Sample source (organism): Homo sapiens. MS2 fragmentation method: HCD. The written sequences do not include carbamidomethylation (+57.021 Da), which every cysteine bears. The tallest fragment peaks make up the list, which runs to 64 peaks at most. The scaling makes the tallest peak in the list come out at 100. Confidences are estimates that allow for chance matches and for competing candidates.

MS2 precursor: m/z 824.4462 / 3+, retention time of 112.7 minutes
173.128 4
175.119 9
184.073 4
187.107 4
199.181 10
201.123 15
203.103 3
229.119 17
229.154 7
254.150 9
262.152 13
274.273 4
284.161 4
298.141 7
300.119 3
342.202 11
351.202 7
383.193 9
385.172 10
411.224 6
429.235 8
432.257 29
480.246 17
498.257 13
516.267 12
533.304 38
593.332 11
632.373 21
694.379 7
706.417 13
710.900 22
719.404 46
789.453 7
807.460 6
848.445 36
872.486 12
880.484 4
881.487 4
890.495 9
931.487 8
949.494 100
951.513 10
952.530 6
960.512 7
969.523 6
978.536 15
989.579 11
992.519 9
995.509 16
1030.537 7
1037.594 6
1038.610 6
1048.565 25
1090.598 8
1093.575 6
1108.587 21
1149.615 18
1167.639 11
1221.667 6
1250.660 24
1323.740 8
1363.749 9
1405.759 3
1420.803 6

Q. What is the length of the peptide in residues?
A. A total of 24 residues.

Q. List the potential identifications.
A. LDLSSPGPVEILTTVTESVTGISR (prob. 99%)

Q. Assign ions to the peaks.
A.
175.12  y1+
187.11  SV internal
201.12  a2+
203.10  TT internal
229.12  b2+
254.15  GPV internal
262.15  y2+
342.20  b3+
351.20  y7-H2O++
383.19  GPVE internal
411.22  b4-H2O+
429.24  b4+
432.26  y4+
480.25  PGPVE internal
498.26  b5-H2O+
516.27  b5+
533.30  y5+
593.33  PGPVEI internal
632.37  y6+
719.40  y7+
848.45  y8+
931.49  y9-H2O+
949.49  y9+
969.52  y19-H2O++
978.54  y19++
995.51  b10+
1048.57  y10+
1108.59  b11+
1149.62  y11+
1221.67  b12+
1250.66  y12+
1363.75  y13+
1405.76  b14-H2O+

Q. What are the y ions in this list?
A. y1, y2, y4, y5, y6, y7, y8, y9, y10, y11, y12, y13 and y19.

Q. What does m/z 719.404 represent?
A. The identity of the m/z 719.404 peak is y7+: the last 7 residues (SVTGISR), charge 1+.

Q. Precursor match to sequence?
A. The calculated m/z equals 824.4462; accordingly, the error equals 0.0 ppm.